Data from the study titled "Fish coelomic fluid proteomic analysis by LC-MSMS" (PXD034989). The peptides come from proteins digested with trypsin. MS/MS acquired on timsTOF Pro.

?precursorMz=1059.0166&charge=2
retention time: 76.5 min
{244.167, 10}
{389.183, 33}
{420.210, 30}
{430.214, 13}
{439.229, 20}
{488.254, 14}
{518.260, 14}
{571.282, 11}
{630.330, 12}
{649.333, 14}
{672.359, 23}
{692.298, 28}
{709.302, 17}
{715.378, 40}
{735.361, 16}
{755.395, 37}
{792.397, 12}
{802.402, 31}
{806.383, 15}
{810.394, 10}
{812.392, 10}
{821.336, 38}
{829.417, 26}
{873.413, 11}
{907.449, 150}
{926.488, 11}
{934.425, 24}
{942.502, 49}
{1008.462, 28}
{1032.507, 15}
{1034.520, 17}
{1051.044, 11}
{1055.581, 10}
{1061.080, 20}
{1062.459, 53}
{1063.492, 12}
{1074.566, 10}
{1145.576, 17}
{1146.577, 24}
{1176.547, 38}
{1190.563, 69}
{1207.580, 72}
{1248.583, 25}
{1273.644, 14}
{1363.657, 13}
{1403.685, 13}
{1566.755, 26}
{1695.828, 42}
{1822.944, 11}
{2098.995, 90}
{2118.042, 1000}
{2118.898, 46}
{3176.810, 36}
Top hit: C[Carbamidomethyl]VGIGEIDGAIYNPEGIDPK (90%)
Molecular formula: C92H145N23O32S
Precursor mass error: +1.9 ppm
Matched intensity: 6%
Bond coverage: 7 of 19
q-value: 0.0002
Source protein: glutamate dehydrogenase [NAD(P)(+)] (glud1b, A0A8C9XW82)
Protein positions: 311-330
Measured neutral mass: 2116.019 Da
Ions assigned: {"y2": 244.167, "b4": 430.214, "y7": 755.395, "y9": 1032.507, "y10": 1145.576, "y10 M+1": 1146.577, "b12": 1248.583, "y12": 1273.644}